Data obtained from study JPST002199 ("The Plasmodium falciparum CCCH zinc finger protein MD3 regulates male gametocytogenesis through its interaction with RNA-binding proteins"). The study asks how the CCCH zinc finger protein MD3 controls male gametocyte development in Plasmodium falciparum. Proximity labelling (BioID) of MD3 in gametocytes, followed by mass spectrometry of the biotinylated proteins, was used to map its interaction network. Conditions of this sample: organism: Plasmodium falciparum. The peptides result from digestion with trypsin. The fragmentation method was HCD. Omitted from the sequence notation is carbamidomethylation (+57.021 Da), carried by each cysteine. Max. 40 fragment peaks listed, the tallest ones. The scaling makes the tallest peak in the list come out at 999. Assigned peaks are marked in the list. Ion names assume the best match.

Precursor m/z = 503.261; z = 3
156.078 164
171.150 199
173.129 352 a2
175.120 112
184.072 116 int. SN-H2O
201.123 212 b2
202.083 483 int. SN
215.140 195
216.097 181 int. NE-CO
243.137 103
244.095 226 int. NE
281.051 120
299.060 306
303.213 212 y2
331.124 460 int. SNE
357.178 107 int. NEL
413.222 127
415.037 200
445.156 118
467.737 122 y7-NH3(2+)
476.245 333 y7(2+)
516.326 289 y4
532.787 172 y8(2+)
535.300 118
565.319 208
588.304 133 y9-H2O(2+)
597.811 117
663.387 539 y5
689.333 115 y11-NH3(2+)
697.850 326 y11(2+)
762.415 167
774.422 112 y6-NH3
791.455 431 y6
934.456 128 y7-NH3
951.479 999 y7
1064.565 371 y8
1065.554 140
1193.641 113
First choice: LSNELCQFNVRK, probability 0.99
Molecular formula: C64H106N20O20S
Calculated mass: 1506.7613 Da
Bond coverage: 8 of 11
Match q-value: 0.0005